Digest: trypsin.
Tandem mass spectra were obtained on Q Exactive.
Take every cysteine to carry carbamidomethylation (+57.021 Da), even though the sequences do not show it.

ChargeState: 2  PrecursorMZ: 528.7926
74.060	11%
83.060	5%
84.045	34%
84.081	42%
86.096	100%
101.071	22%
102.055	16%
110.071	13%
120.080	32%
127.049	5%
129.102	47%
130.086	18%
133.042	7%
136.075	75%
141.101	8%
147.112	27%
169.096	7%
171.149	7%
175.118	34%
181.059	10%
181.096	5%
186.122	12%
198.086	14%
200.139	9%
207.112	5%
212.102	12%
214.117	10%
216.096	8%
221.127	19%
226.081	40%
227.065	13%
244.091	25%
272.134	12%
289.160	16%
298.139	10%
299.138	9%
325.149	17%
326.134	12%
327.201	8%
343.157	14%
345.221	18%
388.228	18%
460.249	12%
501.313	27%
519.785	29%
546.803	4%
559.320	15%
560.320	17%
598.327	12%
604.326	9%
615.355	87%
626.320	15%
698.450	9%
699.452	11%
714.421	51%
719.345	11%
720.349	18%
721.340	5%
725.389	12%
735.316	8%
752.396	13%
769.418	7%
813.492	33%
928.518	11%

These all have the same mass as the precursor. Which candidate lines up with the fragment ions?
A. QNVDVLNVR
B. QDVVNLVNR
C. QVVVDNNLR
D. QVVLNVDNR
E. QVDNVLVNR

B

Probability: 99%
Assignments: 86.096: Imm-L/I, 615.355: y5, 714.421: y6, 226.081: b2-H2O, 175.118: y1, 84.045: Imm-Q-NH3, 813.492: y7, 519.785: prec-H2O^2, 501.313: y4, 244.091: b2, 101.071: a1, 388.228: y3, 325.149: b3-H2O, 289.160: y2, 343.157: b3, 227.065: b2-NH3, 272.134: y2-NH3, 186.122: internal VN-CO, 326.134: b3-NH3, 598.327: y5-NH3, 928.518: y8, 214.117: internal VN, 327.201: internal VNL, 216.096: a2